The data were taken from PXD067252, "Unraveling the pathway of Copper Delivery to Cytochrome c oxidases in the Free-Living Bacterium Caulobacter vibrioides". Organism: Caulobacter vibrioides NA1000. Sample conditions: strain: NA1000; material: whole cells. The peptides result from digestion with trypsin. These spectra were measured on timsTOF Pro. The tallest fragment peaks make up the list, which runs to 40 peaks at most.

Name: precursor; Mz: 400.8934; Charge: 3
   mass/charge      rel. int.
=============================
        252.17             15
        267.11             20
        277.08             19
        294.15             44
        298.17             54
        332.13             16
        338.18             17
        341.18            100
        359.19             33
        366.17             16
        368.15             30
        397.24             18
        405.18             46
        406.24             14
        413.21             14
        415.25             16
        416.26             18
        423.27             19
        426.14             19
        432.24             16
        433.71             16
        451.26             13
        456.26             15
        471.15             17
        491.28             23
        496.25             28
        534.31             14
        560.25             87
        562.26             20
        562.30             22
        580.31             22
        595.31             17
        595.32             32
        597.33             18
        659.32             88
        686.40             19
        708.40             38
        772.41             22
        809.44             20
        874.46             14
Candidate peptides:
1. ILTTLVHEM(+15.99)K [0.90]
Modified residues: oxidation on M9
Molecular formula: C53H93N13O16S
Calculated monoisotopic mass: 1199.6584 Da
Intensity explained: 35%
Order taken from the database: I1-T4, H7-E8, M9-K10
Fragment annotation:
294.15,y2
560.25,y4
659.32,y5
772.41,y6
405.18,y3-H2O
496.25,y4-CH4SO
595.32,y5-CH4SO
415.25,int. TTLV
451.26,int. TLVH